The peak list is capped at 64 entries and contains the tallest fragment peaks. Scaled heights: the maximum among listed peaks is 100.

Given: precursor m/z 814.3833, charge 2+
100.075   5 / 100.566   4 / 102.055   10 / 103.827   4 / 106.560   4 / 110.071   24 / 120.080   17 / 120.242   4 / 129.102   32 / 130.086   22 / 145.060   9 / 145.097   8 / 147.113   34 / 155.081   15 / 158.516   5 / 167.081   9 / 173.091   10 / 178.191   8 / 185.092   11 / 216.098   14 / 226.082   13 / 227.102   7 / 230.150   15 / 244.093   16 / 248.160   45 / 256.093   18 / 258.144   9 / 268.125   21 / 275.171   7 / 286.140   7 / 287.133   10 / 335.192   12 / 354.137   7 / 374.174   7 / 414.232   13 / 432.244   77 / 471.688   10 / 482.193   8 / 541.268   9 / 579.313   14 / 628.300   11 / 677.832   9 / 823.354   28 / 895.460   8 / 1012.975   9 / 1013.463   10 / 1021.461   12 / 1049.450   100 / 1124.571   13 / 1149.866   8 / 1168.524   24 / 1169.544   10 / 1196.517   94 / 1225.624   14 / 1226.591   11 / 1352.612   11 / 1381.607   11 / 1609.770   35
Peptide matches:
1. GSEETYRPEFPSTK (99%)
Precursor error: -0.3 ppm
Share of listed intensity explained: 65%
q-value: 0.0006
Neutral mass: 1626.752 Da
Order not fixed by the main ion series: G1-S2, Y6-R7, P8-E9
Peak labels:
* 102.06 = immonium E
* 120.08 = immonium F
* 129.10 = y1-18
* 130.09 = y1-17
* 145.06 = b2
* 147.11 = y1
* 167.08 = internal-PS-18
* 185.09 = internal-PS
* 227.10 = internal-PE
* 230.15 = y2-18
* 248.16 = y2
* 256.09 = b3-18
* 286.14 = internal-PST
* 335.19 = y3
* 414.23 = y4-18
* 432.24 = y4
* 579.31 = y5
* 677.83 = y11^2
* 823.35 = b7
* 1021.46 = a9
* 1049.45 = b9
* 1124.57 = y9
* 1168.52 = a10
* 1196.52 = b10
* 1225.62 = y10

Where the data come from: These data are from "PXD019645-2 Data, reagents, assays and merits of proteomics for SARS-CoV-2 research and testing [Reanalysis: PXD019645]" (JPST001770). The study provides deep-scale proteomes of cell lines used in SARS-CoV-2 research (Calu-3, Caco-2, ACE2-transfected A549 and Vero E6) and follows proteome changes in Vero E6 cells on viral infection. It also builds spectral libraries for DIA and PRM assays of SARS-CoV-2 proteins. The enzyme used for digestion was trypsin. The peptides were measured on Orbitrap Fusion Lumos.